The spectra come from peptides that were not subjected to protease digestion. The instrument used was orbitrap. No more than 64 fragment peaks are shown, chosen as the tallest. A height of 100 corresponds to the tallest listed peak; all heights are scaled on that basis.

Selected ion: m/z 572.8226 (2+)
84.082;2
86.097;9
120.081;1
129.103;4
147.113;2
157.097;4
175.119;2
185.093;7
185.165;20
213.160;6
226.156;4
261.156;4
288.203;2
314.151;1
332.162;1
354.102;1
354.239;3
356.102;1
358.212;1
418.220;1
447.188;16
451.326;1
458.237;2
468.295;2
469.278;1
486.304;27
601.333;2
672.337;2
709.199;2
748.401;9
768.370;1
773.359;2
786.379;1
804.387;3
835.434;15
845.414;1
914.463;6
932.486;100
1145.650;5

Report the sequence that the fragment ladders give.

Given a precursor m/z of 572.8226 and a charge of 2+, the neutral mass equals 1143.631 Da.

For the y series, read from the C-terminus and start from water plus a proton (19.018):
y1 147.113: +128.095 = K
y2 261.156: +114.043 = N
y4 486.304: +225.148 = a gap that could be K + P
y5 601.333: +115.029 = D
y6 748.401: +147.068 = F
y7 835.434: +87.033 = S
y8 932.486: +97.052 = P
MH+ minus the last y ion: 212.15 = a gap that could be L/I + V

Sequence with mass gaps: (212.15 Da)PSFD(225.148 Da)NK.

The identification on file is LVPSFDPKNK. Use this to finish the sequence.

LV weighs 212.152, for the gap of 212.15.
PK weighs 225.148, for the gap of 225.148.
Its calculated mass is 1143.629 Da, and the precursor gives 1143.631.

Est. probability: 99%
Fragment matches: y_1 +K (147.113), y_2 +N (261.156), y_4 +PK (486.304), y_5 +D (601.333), y_6 +F (748.401), y_7 +S (835.434), y_7(2+) (418.220), y_8 +P (932.486), b_2 +LV (213.160), y_1-H2O (129.103), y_4-H2O (468.295), y_4-NH3 (469.278), y_8-NH3(2+) (458.237), a_2 (185.165), internal PS-CO (157.097), internal PS (185.093), internal PK (226.156), internal PSF-H2O (314.151), internal PSF (332.162), internal PSFD (447.188), internal PSFDPK (672.337), imm. K-NH3 (84.082), imm. L/I (86.097), imm. F (120.081)